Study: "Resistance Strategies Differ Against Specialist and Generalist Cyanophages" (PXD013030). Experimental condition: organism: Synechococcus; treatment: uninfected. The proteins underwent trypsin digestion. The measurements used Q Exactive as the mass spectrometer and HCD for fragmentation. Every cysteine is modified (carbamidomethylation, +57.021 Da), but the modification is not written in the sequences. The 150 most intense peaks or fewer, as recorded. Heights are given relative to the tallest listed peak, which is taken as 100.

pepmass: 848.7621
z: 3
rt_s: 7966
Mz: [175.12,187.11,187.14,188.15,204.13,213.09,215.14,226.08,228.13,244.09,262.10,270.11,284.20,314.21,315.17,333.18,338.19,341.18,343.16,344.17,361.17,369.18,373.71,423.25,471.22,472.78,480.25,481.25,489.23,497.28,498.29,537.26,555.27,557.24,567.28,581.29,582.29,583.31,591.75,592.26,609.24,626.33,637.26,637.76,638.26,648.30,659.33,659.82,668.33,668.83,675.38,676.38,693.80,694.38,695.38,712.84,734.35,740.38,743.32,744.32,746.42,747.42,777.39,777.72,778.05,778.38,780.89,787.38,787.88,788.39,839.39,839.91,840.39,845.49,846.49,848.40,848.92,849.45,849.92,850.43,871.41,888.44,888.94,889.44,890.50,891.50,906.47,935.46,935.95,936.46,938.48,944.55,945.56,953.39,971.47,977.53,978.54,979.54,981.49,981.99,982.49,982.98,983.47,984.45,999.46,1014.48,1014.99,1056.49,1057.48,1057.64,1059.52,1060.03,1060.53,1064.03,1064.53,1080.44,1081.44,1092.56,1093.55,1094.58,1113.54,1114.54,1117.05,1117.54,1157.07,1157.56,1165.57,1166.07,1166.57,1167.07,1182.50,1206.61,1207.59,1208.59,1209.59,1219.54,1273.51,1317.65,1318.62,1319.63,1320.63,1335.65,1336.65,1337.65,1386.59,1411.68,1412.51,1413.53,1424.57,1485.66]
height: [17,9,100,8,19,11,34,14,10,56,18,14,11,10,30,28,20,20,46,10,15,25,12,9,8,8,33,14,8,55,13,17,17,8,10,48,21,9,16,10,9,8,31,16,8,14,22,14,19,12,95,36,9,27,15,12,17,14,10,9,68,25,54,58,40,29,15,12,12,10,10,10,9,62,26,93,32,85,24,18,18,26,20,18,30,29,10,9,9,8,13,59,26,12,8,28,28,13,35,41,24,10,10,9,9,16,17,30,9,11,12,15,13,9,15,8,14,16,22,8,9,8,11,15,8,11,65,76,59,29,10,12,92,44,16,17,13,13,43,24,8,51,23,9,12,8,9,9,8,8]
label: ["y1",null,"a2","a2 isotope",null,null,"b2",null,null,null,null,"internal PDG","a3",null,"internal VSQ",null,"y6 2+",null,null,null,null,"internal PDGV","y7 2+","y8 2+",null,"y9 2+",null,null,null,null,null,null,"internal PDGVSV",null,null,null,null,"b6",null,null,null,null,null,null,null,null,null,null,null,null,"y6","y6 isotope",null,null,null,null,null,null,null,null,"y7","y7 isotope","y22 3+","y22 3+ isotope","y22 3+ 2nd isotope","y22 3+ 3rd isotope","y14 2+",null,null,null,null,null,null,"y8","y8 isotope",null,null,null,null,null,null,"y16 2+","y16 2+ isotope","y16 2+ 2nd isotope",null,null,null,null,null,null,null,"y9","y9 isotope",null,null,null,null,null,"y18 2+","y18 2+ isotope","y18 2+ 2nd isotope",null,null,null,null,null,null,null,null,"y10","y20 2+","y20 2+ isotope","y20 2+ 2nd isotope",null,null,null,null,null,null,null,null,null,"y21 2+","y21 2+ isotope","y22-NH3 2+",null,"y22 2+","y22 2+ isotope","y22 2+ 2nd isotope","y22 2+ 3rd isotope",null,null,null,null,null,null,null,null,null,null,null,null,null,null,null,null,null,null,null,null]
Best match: TLPDGVSVSQDNNCIVVAPSTSKR (near certain)
Modified residues: only the fixed ones; Elemental formula: C105H178N32O39S; Monoisotopic mass: 2543.2650 Da; Precursor mass error: -0.2 ppm; Matched intensity: 41%; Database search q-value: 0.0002